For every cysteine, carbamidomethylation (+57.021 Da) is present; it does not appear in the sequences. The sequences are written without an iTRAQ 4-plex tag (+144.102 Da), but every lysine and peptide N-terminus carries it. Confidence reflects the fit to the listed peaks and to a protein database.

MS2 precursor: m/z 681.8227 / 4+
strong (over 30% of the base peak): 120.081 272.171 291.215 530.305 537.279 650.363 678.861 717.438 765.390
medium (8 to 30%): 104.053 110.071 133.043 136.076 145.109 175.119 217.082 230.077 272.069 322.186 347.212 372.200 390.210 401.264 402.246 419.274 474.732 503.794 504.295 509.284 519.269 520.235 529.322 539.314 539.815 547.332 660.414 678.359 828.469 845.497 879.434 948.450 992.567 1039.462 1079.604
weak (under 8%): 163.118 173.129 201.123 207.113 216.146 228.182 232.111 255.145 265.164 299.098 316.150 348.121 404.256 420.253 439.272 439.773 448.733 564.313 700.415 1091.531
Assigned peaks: y1 +K 291.215, y2 +Q 419.274, y3 +Q 547.332, y4 +L 660.414, y5 +G 717.438, y6 +Q 845.497, y7 +F 992.567, y8 +S 1079.604, b1 +A 216.146, b3 +SS 390.210, b4 +F 537.279, b5 +L 650.363, b6 +D 765.390, b7 +N 879.434, b8 +C 1039.462, y2-H2O 401.264, y2-NH3 402.246, y3-H2O 529.322, y3-NH3 530.305, y5-NH3 700.415, y6-NH3 828.469, b3-H2O 372.200, b4-H2O 519.269, a4 509.284, int. VT-CO 173.129, int. VT 201.123, int. TD 217.082, int. DN 230.077, int. VTD 316.150, int. TDM 348.121, immonium M 104.053, immonium F 120.081, immonium C(cam) 133.043, tag ion 145.109
Candidate: ASSFLDNCVTDMCSFQGLQQK
Probability correct: 99%
Molecular formula: C109[13C]6H182N30[15N]2O38S3 | Calculated monoisotopic mass: 2723.2597 Da | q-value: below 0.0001 | Neutral mass: 2723.262 Da | Stretches of unproven order: V9-C13

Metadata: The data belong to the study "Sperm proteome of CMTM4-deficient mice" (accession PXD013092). Source species: Mus musculus. enzyme=trypsin. The instrument was Q Exactive.